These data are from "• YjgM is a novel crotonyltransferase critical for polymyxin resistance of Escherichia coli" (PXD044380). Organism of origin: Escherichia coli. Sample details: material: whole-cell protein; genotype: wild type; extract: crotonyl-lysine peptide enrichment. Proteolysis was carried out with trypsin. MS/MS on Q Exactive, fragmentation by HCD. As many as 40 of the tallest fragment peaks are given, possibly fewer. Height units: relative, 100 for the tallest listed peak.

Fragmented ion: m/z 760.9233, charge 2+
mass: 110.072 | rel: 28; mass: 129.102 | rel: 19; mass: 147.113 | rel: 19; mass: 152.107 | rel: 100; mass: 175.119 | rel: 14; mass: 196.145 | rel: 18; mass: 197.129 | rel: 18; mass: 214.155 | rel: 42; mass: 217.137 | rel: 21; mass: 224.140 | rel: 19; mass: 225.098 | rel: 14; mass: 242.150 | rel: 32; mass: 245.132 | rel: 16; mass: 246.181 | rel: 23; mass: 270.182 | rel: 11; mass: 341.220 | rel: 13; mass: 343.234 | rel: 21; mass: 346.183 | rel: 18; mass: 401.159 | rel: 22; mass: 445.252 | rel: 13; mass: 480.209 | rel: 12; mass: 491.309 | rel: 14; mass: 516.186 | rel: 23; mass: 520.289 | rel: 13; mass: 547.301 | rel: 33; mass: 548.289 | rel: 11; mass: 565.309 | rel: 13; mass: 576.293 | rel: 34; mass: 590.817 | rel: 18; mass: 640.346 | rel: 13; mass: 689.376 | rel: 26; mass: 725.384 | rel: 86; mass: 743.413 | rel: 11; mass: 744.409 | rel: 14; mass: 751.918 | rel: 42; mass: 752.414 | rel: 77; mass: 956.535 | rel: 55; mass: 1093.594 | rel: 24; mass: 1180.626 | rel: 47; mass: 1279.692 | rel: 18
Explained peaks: 110.072: H immonium, 175.119: y1, 214.155: a2, 217.137: internal-IM-CO, 224.140: b2-H2O, 225.098: internal-SH, 242.150: b2, 245.132: internal-IM, 341.220: b3, 346.183: y3, 445.252: y4, 520.289: internal-VSHK[+68.0262], 547.301: y9++, 565.309: b5, 576.293: y5, 590.817: y10++, 640.346: y11++, 689.376: y6, 743.413: b6-H2O, 744.409: b6-NH3, 751.918: precursor-H2O++, 752.414: precursor-NH3++, 956.535: y8, 1093.594: y9, 1180.626: y10, 1279.692: y11
Suggested sequence: QLVSHK[+68.0262]AIMVNGR
Estimated confidence: firm
Modified residues: crotonylation on K6
Molecular formula: C66H113N21O18S
Monoisotopic mass: 1519.8293 Da
Mass error: +1.8 ppm
Matched intensity: 63%
Source protein: Small ribosomal subunit protein uS4 (rpsD, P0A7W0)
Position in protein: 116-128
Observed mass: 1519.832 Da